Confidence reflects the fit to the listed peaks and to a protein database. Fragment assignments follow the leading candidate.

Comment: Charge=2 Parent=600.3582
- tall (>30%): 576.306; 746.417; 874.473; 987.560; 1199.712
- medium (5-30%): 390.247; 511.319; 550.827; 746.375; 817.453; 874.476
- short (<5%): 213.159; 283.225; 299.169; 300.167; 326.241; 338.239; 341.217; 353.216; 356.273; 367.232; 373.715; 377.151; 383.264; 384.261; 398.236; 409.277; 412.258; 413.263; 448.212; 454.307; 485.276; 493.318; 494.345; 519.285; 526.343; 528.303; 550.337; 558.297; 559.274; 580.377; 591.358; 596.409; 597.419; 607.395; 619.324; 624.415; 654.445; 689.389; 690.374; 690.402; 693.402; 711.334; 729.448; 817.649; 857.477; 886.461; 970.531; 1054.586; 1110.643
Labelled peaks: 213.159 -> b2, 299.169 -> internal IGAG, 326.241 -> b3, 373.715 -> y7²⁺, 383.264 -> b4, 390.247 -> y3, 454.307 -> b5, 485.276 -> y10-H2O²⁺, 493.318 -> b6-H2O, 511.319 -> b6, 519.285 -> y4, 550.827 -> y11²⁺, 558.297 -> y5-H2O, 559.274 -> y5-NH3, 576.306 -> y5, 591.358 -> precursor-H2O²⁺, 596.409 -> a7, 624.415 -> b7, 689.389 -> y6, 746.417 -> y7, 817.453 -> y8, 874.473 -> y9, 970.531 -> y10-NH3, 987.560 -> y10, 1199.712 -> precursor
Putative peptide: VIIGAGIGESRK
Chance of being right: 99%
Modifications: none | Precursor mass error: -1.3 ppm | Intensity explained: 83% | Bonds covered: 9 of 11 | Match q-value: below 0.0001 | Organism: Flavobacterium johnsoniae | Neutral mass: 1198.702 Da

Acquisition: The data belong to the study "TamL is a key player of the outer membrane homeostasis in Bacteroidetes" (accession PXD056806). This sample is of Flavobacterium johnsoniae origin. The peptides result from digestion with trypsin. The mass spectrometer used for acquisition was timsTOF Pro.